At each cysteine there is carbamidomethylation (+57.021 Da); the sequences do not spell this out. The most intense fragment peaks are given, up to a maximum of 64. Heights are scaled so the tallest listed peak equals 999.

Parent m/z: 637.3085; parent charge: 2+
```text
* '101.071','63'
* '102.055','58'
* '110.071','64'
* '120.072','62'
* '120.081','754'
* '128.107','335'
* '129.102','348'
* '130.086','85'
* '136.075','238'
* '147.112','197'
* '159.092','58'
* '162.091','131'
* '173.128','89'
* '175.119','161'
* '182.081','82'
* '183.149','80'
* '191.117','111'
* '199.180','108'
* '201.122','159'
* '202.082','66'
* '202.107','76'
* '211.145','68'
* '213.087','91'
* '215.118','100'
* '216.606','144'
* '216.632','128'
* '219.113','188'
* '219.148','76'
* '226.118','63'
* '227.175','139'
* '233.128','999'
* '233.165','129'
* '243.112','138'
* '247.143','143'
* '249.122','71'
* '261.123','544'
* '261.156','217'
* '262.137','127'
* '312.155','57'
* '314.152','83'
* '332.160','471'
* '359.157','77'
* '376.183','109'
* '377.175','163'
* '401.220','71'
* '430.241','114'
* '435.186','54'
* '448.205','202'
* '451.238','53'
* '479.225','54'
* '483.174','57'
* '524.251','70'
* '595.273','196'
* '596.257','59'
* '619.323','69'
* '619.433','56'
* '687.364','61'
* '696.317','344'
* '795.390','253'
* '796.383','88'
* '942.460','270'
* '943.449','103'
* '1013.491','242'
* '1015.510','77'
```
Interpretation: [Acetyl]-AFAFVTFADDK
Estimated confidence: fairly high, 85%
Mods: acetylation on the N-terminus
Monoisotopic mass: 1272.6027 Da
Precursor error: -0.2 ppm
Intensity explained: 62%
Bonds covered: 8 of 10
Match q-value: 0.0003
Peak assignments: y1 = 147.112; y2 = 262.137; y4 = 448.205; y5 = 595.273; y6 = 696.317; y7 = 795.390; y8 = 942.460; y9 = 1013.491; b2 = 261.123; b3 = 332.160; b4 = 479.225; y1-H2O = 129.102; y1-NH3 = 130.086; y3-H2O = 359.157; b2-H2O = 243.112; b3-H2O = 314.152; a2 = 233.128; internal VT-CO = 173.128; internal FA-CO = 191.117; internal VT = 201.122; internal FA = 219.113; internal FV-CO = 219.148; internal FV = 247.143; internal TF = 249.122; internal TFAD = 435.186; immonium F = 120.081

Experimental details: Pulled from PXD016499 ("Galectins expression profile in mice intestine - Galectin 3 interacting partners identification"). Material from Mus musculus was analysed. Conditions of this sample: strain: C57BL/6; material: jejunum enterocytes. Digestion was done with trypsin. The experiment used HCD for fragmentation.